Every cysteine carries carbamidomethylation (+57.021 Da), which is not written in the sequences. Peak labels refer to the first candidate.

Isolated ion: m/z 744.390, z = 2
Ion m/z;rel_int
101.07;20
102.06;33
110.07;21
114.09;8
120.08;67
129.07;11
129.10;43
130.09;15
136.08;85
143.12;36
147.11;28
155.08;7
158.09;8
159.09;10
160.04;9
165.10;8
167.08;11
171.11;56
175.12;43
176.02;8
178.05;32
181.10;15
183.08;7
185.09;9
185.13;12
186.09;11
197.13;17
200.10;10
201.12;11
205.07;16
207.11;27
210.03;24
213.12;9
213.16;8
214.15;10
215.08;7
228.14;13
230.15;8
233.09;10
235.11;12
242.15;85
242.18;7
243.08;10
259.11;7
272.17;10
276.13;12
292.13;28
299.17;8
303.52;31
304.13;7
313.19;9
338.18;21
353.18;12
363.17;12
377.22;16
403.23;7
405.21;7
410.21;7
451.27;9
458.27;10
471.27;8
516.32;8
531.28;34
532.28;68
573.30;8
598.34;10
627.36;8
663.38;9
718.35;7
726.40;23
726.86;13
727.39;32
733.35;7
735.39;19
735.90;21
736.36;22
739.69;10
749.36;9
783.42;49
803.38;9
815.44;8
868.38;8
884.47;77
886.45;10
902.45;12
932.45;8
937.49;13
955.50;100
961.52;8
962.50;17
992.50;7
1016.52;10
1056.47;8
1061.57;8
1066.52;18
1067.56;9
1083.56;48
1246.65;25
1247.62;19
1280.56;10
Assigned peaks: 175.12 y(1) +R, 338.18 y(2) +Y, 451.27 y(3) +I, 598.34 y(4) +F, 726.40 y(6) +GA, 783.42 y(7) +G, 884.47 y(8) +T, 955.50 y(9) +A, 1083.56 y(10) +Q, 185.13 b(2) +AL, 242.15 b(3) +G, 405.21 b(4) +Y, 158.09 y(1)-NH3, 937.49 y(9)-H2O, 1066.52 y(10)-NH3, 214.15 a(3), 377.22 a(4), 186.09 internal GGA, 276.13 internal GAF, 363.17 internal YQA, 101.07 imm(Q), 120.08 imm(F), 136.08 imm(Y)
Peptide: ALGYQATGGAFIYR [moderate]; or GLAYQATGGAFIYR [very weak]
Neutral mass: 1486.765 Da

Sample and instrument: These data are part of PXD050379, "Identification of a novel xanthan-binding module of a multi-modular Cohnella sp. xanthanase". Source species: Cohnella sp. Conditions of this sample: strain: 56 VKM B-36720; genome: JAZDQE000000000; material: culture supernatant (secretome); extract: in-gel tryptic digest. Protease for the digest: trypsin. Instrument used: Q Exactive HF. Fragmentation used: HCD.